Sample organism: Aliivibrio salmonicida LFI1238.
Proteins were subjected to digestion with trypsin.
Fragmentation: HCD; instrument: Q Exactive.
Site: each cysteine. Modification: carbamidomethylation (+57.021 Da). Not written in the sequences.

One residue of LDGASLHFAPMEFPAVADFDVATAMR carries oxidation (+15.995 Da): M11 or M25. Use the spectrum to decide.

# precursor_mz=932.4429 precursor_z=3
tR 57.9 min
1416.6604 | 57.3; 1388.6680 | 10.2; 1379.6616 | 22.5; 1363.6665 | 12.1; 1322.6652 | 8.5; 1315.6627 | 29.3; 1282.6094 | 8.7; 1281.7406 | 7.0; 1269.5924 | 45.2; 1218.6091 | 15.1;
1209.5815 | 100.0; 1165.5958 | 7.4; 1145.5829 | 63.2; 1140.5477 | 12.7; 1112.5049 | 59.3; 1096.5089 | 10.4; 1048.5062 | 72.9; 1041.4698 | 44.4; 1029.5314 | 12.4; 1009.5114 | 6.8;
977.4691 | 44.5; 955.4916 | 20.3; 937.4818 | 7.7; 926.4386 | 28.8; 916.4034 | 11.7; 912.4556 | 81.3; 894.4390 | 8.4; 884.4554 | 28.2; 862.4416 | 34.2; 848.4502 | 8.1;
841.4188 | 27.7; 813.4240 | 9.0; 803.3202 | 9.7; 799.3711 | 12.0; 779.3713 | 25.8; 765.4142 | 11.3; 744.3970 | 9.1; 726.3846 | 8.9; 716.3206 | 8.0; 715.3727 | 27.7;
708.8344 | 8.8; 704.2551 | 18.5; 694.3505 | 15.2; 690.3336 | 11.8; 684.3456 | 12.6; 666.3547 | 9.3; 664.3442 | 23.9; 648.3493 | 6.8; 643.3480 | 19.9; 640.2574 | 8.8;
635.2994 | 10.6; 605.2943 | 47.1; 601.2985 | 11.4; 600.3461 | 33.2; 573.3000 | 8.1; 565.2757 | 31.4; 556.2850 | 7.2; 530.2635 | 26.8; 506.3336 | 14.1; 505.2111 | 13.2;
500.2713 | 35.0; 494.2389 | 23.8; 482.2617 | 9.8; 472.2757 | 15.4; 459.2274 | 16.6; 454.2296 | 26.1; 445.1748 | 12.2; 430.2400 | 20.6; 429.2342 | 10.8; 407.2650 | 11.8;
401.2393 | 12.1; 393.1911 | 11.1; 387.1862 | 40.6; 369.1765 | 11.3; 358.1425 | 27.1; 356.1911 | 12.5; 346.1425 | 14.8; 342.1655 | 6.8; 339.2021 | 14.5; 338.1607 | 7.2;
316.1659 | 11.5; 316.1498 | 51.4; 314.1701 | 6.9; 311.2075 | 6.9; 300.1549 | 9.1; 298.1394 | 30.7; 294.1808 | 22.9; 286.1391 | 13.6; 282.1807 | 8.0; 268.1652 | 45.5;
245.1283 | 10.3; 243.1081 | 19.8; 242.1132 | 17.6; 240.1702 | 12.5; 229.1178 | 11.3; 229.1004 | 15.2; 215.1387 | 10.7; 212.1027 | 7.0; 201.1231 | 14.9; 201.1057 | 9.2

Site = M25; peptide = LDGASLHFAPMEFPAVADFDVATAM(+15.99)R. Judged by y_10 at 1112.5049, b_12 at 1269.5924 and b_13 at 1416.6604, the fit is to M25 and not to M11.

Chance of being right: 0.99
Ion assignments: 912.46 is b_9 | 1048.51 is y_10-64 | 1112.50 is y_10 | 1416.66 is b_13 | 268.17 is int. PAV | 1269.59 is b_12 | 977.47 is y_9-64 | 1041.47 is y_9 | 387.19 is int. DVAT | 862.44 is y_8-64 | 600.35 is y_6-64 | 565.28 is y_5 | 1315.66 is y_13-64 | 926.44 is y_8 | 884.46 is a_9 | 715.37 is y_7-64 | 841.42 is b_8 | 358.14 is int. PME | 454.23 is int. PAVAD | 779.37 is y_7 | 664.34 is y_6 | 494.24 is y_4 | 1379.66 is y_13 | 430.24 is y_4-64 | 694.35 is b_7 | 1218.61 is y_12-64 | 201.12 is a_2 | 339.20 is int. PAVA | 286.14 is b_3 | 505.21 is int. PMEF | 1140.55 is b_11 | 690.33 is y_13^2 | 316.17 is int. FAP | 601.30 is int. PAVADF | 229.12 is b_2 | 393.19 is y_3 | 635.30 is b_12^2 | 1388.67 is a_13 | 666.35 is a_7 | 813.42 is a_8 | 708.83 is b_13^2 | 1282.61 is y_12 | 894.44 is b_9-18 | 1009.51 is b_10
Another precursor seems to contribute: LSDLAPTM(+15.99)LALTGTAIPAEM(+15.99)SGDVLFK (3+), giving 294.18 is y_2 | 316.15 is b_3 | 407.27 is y_3 | 429.23 is b_4 | 500.27 is b_5 | 506.33 is y_4 | 765.41 is y_7 | 1029.53 is b_10 | 1209.58 is y_11 | 1322.67 is y_12